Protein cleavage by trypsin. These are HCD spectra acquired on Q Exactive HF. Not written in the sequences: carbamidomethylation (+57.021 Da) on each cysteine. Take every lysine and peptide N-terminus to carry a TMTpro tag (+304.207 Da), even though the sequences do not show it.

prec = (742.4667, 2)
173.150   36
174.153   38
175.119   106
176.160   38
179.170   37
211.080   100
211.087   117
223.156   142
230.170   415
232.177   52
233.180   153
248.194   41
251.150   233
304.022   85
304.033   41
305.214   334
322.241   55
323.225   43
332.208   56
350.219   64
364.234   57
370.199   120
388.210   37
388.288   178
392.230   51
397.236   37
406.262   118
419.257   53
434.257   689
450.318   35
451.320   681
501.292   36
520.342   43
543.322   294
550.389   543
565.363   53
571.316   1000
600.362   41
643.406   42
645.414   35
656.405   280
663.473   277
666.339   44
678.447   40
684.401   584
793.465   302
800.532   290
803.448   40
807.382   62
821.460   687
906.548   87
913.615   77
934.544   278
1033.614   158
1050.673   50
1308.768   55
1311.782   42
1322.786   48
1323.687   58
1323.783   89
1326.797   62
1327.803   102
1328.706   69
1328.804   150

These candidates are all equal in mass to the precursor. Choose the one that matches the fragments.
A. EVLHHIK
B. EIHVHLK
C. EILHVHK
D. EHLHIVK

D: EHLHIVK.

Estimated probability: 99%
Ion assignments:
  223.16 int(HL-CO)
  251.15 int(HL)
  305.21 cleaved tag
  350.22 int(HIV)
  364.23 int(LHI)
  388.21 int(HLH)
  406.26 a1
  434.26 b1
  451.32 y1
  501.29 int(HLHI)
  543.32 a2
  550.39 y2
  571.32 b2
  656.41 a3
  663.47 y3
  684.40 b3
  793.47 a4
  800.53 y4
  803.45 b4-H2O
  821.46 b4
  906.55 a5
  913.62 y5
  934.54 b5
  1033.61 b6
  1050.67 y6